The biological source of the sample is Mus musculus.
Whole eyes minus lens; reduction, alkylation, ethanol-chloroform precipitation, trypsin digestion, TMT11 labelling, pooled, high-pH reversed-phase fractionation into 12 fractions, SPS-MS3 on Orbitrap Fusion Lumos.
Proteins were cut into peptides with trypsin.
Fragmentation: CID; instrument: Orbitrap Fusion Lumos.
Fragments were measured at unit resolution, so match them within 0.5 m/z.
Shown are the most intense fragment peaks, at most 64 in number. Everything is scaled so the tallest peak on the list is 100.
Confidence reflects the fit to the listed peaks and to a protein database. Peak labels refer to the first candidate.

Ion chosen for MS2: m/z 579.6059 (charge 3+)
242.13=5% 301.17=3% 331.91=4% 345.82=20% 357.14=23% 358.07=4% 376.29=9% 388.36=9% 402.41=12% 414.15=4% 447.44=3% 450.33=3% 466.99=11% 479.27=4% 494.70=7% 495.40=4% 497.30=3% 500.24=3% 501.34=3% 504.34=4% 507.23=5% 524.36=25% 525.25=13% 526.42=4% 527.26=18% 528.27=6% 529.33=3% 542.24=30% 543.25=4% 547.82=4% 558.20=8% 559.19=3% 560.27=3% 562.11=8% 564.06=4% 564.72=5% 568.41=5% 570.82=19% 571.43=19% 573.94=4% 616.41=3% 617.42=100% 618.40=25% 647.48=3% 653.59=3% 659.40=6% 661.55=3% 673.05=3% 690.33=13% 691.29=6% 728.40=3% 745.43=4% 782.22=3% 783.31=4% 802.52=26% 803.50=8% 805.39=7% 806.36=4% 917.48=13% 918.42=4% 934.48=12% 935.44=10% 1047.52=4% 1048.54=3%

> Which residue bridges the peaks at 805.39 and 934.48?
With a residue mass of 129.04, glutamate (E) matches the gap of 129.09.

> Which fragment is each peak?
{"805.39": "y6", "934.48": "y7", "527.26": "b2", "402.41": "b4²⁺", "466.99": "b5²⁺", "345.82": "y5²⁺ or b3²⁺", "524.36": "b6²⁺ or y8²⁺", "690.33": "y5 or b3", "528.27": "b2+i", "806.36": "y6+i"}

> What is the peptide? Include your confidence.
(tmt)-C(cam)HYIEDNC(cam)LQR
Reliability: 99%

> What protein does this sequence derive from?
ATP synthase subunit s, mitochondrial (Dmac2l, Q9CRA7), residues 119 to 129.

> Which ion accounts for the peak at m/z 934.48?
m/z 934.48 corresponds to y7, i.e. the last 7 residues (EDNCLQR), charge 1+.

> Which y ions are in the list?
y6 and y7.

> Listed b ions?
b2, b4 and b5.